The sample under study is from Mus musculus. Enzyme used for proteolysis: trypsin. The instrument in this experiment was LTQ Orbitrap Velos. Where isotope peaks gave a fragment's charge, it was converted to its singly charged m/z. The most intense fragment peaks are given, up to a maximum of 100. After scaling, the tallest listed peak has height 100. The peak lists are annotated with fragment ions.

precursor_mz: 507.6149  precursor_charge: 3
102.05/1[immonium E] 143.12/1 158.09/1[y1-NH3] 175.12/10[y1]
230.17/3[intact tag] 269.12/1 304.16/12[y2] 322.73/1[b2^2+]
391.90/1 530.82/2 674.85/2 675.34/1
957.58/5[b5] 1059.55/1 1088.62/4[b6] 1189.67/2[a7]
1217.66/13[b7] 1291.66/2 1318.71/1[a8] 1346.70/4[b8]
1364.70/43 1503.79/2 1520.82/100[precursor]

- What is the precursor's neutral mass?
  1519.823 Da, the result of (m/z minus 1.00728) times 3.

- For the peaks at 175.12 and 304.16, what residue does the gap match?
  A gap of 129.04 fits glutamate (E), residue mass 129.04.

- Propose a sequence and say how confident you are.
  1) (tmt)-GK(tmt)QANMEER - 0.99

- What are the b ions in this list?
  b2, b5, b6, b7 and b8.